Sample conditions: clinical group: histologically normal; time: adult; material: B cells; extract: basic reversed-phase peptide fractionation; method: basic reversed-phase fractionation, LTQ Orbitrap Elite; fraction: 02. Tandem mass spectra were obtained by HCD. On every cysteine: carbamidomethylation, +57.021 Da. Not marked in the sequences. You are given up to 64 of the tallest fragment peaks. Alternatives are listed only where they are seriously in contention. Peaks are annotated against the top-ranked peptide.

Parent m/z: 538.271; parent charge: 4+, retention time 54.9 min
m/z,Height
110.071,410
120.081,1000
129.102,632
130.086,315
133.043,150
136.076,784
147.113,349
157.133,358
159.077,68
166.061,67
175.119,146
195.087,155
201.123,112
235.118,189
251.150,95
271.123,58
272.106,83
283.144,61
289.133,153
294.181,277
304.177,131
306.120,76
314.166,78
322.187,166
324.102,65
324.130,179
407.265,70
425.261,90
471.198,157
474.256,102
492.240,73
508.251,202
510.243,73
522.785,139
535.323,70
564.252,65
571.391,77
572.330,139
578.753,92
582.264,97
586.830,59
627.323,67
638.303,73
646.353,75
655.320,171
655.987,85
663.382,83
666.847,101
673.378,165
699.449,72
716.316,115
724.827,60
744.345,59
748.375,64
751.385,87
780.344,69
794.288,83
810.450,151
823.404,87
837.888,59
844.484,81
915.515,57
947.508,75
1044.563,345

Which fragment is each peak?
110.071 (imm. H), 120.081 (imm. F), 129.102 (y1-H2O), 130.086 (y1-NH3), 133.043 (imm. C(cam)), 136.076 (imm. Y), 147.113 (y1), 157.133 (a2), 195.087 (internal-HG), 235.118 (internal-PH), 251.150 (internal-LH), 289.133 (internal-CK), 294.181 (y2), 304.177 (b3-H2O), 306.120 (internal-HGE-H2O), 322.187 (b3), 324.102 (internal-YC), 324.130 (internal-HGE), 407.265 (y3), 471.198 (internal-HGEF), 474.256 (y7²⁺), 492.240 (y15⁴⁺), 508.251 (b5), 510.243 (internal-PHFQ), 522.785 (y8²⁺), 535.323 (y4), 586.830 (y9²⁺), 627.323 (a6), 638.303 (internal-PHFQQ), 646.353 (y5-NH3), 655.320 (b6), 655.987 (y15³⁺), 663.382 (y5), 666.847 (y10²⁺), 744.345 (b12²⁺), 748.375 (y11²⁺), 751.385 (internal-PHFQQL), 810.450 (y6), 947.508 (y7), 1044.563 (y8)

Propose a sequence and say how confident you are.
ALHGEFYCKPHFQQLFK
Conf.: 99%
Other possibilities: n/a
Apparently also in the isolation window: NAHSTAIAGLTFLHR, 3+, precursor 536.96. Ions: 175.119 (y1), 425.261 (y3), 572.330 (y4), 582.264 (b6), 673.378 (y5), 823.404 (b9)